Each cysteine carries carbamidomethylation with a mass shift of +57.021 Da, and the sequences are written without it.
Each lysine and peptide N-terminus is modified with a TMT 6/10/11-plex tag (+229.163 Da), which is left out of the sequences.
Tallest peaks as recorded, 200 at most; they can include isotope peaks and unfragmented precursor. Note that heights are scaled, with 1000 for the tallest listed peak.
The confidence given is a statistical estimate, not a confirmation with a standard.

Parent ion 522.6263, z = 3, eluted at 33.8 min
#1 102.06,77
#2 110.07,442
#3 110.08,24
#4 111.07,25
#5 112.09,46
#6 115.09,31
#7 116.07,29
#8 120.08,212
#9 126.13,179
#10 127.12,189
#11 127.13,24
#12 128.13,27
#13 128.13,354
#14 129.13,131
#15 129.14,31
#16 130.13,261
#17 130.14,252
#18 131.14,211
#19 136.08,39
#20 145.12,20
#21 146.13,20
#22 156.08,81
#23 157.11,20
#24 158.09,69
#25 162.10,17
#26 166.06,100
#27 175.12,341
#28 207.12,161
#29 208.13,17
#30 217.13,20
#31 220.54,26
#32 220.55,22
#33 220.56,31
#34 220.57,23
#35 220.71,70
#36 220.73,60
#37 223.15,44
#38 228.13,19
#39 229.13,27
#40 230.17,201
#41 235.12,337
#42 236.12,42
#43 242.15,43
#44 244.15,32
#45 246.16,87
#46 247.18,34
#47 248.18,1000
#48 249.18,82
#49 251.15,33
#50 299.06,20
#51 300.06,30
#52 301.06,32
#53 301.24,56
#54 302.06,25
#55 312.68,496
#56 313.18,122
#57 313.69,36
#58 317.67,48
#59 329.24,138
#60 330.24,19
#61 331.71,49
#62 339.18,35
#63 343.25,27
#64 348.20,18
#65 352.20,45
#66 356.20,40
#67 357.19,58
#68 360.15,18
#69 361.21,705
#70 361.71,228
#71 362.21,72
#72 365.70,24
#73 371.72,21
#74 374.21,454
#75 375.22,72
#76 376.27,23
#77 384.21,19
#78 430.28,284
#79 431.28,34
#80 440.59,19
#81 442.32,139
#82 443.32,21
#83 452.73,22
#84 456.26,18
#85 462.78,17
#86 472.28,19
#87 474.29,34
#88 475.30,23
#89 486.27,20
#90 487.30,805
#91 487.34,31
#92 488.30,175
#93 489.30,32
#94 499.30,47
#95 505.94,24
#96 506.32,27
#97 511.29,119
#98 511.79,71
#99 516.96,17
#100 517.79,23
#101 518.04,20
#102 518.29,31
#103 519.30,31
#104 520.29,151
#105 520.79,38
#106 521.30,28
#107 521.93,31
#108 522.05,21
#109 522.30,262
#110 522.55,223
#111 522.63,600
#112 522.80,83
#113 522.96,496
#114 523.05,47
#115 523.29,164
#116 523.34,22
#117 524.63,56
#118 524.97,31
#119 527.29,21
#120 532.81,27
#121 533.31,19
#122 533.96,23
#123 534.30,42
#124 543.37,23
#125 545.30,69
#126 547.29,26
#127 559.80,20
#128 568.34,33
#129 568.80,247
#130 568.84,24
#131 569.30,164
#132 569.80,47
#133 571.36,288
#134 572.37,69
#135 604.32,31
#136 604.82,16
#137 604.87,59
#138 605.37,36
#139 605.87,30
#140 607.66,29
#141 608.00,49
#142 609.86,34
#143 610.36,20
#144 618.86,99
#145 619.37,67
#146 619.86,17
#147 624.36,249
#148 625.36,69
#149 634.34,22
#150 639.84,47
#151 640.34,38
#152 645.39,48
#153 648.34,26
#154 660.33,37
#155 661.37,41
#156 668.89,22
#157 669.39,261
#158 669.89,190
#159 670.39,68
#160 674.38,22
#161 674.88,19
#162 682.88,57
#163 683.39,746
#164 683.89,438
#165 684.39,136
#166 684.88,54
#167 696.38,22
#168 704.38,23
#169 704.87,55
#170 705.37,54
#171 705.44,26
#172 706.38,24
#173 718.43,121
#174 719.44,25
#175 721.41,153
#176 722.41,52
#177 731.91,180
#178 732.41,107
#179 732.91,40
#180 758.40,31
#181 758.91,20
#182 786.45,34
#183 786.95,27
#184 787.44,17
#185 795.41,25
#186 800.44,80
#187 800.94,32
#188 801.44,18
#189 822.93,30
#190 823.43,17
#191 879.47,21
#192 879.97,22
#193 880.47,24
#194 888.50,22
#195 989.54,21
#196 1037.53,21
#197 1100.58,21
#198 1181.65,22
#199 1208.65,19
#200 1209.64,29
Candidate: LYRPFDN(+0.98)AALR
Est. probability: 90%
Modified residues: deamidation on N7
Elemental formula: C69[13C]4H113N18[15N]O19
Mass error: +0.4 ppm
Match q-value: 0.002
Protein match: Pyruvate:ferredoxin oxidoreductase (nifJ, A0ABX6NC80)
Taxon: Oceanidesulfovibrio marinus
Order not fixed by the main ion series: P4-F5
Ions assigned: y(1) 175.12, y(4) 430.28, y(5) 545.30, y(6) 660.33, y(8)(2+) 452.73, b(1) 343.25, b(2) 506.32, b(3)(2+) 331.71, b(6)(2+) 511.29, b(7)(2+) 568.80, b(8)(2+) 604.32, b(9)(2+) 639.84, b(10)(2+) 696.38, y(1)-H2O 157.11, y(1)-NH3 158.09, b(3)-NH3 645.39, b(4)-NH3(2+) 371.72, b(7)-H2O(2+) 559.80, prec(3+) 522.63, Imm-R-NH3 112.09, Imm-F 120.08, Imm-Y 136.08, tag ion 230.17, reporter ion 126.13, reporter ion 127.12, reporter ion 127.13, reporter ion 128.13, reporter ion 128.13, reporter ion 129.13, reporter ion 129.14, reporter ion 130.13, reporter ion 130.14, reporter ion 131.14, y(4)+i 431.28, b(6)(2+)+i 511.79, prec(3+)+i 522.96, prec(3+)+2i 523.29, b(7)(2+)+i 569.30, b(7)(2+)+2i 569.80, b(8)(2+)+i 604.82, b(9)(2+)+i 640.34

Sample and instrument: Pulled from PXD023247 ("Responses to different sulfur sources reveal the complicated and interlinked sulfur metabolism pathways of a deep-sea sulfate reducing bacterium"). Species of origin: Oceanidesulfovibrio marinus. Recorded for this sample: run type: fraction series; strain: CS1; material: cells. Peptides were produced with trypsin as the protease. Instrument: Q Exactive Plus, HCD.